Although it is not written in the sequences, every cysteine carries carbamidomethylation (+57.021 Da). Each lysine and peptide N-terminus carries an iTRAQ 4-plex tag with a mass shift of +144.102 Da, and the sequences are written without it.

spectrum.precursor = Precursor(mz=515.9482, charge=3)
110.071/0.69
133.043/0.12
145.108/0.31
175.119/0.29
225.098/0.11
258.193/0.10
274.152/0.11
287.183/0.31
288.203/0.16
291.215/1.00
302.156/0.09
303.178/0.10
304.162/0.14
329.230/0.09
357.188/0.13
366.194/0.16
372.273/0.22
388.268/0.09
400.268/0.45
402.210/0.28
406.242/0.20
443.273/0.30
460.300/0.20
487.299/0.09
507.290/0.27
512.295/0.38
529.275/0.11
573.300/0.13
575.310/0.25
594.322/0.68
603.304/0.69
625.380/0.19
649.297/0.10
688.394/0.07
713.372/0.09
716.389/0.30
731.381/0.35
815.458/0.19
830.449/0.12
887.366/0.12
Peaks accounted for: 291.215 is y1, 406.242 is y2, 507.290 is y3, 594.322 is y4, 731.381 is y5, 366.194 is y5 2+, 830.449 is y6, 258.193 is b1, 329.230 is b2, 443.273 is b3, 603.304 is b4, 716.389 is b5, 815.458 is b6, 713.372 is y5-H2O, 357.188 is y5-H2O 2+, 575.310 is a4, 688.394 is a5, 225.098 is int HS, 110.071 is immonium H, 133.043 is immonium C(cam), 145.108 is intact tag
Best candidate: IANCIVHSTDK, 0.99
Modifications: only the fixed ones; Chemical formula: C60[13C]6H112N18[15N]2O20S; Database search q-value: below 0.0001; From protein: Serine/threonine-protein phosphatase 6 regulatory subunit 3 (Ppp6r3, Q922D4); Protein positions: 464-474; Taxon: Mus musculus

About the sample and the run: This one is from Mus musculus. Experimental condition: material: sperm; itraq mix: Cmtm4 knockout and wild type. Peptides were generated by digestion with trypsin. Analysis was carried out on Q Exactive.